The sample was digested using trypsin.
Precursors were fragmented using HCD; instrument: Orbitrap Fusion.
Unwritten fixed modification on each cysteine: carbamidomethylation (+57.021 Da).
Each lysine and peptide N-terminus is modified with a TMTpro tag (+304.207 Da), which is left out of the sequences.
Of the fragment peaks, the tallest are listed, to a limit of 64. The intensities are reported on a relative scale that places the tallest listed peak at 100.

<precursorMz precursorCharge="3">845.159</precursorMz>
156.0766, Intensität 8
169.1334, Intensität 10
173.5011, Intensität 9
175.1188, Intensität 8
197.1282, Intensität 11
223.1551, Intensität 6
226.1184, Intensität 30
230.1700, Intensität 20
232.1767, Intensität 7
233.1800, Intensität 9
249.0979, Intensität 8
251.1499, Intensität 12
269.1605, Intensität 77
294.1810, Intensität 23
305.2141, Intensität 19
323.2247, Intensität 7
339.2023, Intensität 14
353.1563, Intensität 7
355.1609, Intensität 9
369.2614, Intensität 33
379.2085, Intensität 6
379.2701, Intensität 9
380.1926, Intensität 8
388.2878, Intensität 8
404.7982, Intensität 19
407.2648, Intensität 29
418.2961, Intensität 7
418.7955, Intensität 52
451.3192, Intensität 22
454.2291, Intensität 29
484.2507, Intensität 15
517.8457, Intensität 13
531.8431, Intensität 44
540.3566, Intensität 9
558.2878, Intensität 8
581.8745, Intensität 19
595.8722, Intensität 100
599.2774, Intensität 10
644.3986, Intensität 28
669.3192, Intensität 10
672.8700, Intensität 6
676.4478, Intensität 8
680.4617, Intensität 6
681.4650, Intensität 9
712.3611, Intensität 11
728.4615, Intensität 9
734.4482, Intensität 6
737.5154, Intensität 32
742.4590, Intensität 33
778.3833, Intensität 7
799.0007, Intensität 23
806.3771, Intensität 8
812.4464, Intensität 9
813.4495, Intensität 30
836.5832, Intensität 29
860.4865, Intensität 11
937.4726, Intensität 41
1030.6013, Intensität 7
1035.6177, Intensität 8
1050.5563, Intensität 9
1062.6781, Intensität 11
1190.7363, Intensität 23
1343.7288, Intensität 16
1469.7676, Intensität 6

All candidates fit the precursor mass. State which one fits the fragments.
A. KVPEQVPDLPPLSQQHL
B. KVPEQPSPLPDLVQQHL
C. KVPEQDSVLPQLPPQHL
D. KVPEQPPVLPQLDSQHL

D, KVPEQPPVLPQLDSQHL. b and y ions matched to peaks: 10 for A, 11 for B, 10 for C and 18 for D.

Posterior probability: 0.99
Peak identities: 269.1605 -> y2 +HL, 484.2507 -> y4 +SQ, 599.2774 -> y5 +D, 712.3611 -> y6 +L, 937.4726 -> y8 +PQ, 1050.5563 -> y9 +L, 1343.7288 -> y12 +PPV, 737.5154 -> b1 +K, 369.2614 -> b1++, 836.5832 -> b2 +V, 418.7955 -> b2++, 1062.6781 -> b4 +PE, 531.8431 -> b4++, 1190.7363 -> b5 +Q, 595.8722 -> b5++, 644.3986 -> b6++ +P, 742.4590 -> b8++ +PV, 799.0007 -> b9++ +L, 251.1499 -> y2-H2O, 379.2085 -> y3-H2O, 380.1926 -> y3-NH3, 169.1334 -> int. VP-CO, 197.1282 -> int. VP, 226.1184 -> int. QP, 294.1810 -> int. PPV, 339.2023 -> int. LPQ, 353.1563 -> int. SQH, 355.1609 -> int. PEQ, 407.2648 -> int. PPVL, 454.2291 -> int. VPEQ, 669.3192 -> int. PQLDSQ, 305.2141 -> cleaved tag